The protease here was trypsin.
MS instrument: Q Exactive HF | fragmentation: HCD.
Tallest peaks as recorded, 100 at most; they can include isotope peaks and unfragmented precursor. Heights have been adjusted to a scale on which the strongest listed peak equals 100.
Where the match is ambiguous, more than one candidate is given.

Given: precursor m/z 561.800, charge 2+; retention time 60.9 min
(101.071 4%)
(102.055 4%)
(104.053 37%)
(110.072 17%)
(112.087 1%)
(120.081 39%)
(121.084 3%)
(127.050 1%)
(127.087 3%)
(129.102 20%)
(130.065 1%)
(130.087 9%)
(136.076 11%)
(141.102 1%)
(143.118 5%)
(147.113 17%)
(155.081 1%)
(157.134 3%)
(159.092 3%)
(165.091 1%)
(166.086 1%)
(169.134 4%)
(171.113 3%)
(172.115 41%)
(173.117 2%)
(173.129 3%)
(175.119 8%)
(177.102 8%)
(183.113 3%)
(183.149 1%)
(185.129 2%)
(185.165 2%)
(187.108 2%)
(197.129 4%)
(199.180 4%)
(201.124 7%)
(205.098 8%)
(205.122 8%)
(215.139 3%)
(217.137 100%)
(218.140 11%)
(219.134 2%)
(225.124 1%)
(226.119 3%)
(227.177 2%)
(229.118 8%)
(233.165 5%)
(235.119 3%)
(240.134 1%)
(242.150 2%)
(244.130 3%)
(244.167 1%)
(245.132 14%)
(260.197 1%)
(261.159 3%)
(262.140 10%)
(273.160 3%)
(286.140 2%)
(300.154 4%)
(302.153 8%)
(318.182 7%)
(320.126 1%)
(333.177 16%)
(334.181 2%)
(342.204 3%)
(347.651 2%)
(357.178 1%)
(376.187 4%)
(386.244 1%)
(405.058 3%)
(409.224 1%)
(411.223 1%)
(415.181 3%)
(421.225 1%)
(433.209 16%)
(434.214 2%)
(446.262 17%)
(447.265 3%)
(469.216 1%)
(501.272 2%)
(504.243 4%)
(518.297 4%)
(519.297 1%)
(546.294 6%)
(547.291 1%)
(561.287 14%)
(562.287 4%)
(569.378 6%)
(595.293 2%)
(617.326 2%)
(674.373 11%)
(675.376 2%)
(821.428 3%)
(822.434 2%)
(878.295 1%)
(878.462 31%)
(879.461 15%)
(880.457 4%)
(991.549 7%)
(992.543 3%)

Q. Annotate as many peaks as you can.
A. y1 147.11; y2 262.14; y3 333.18; y4 446.26; y6 674.37; y7++ 411.22; y8 878.46; y9 991.55; b2 245.13; b3 302.15; y1-H2O 129.10; y1-NH3 130.09; y2-H2O 244.13; a2 217.14; int. LG-CO 143.12; int. LA-CO 157.13; int. LG 171.11; int. GF-CO 177.10; int. LA 185.13; int. ID-CO 201.12; int. GF 205.10; int. ID 229.12; int. FI-CO 233.17; int. FI 261.16; int. DLA 300.15; int. LGF 318.18; int. IDL 342.20; int. FID 376.19; int. DLAD 415.18; int. GFID 433.21; imm(M) 104.05; imm(F) 120.08; imm(F) isotope 121.08; a2 isotope 218.14; y3 isotope 334.18; int. GFID isotope 434.21; y4 isotope 447.27; y6 isotope 675.38; y8 isotope 879.46; y8 2nd isotope 880.46

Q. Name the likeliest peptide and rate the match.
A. MLGFIDLADK (99%)

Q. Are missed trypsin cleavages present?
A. The peptide contains none.

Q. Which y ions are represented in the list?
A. y1, y2, y3, y4, y6, y7, y8 and y9.

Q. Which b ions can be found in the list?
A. b2 and b3.

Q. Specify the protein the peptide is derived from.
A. LD24381p1 (CG9684-RA, N0A2N3), residues 400 to 409 (shared; other genes: 1).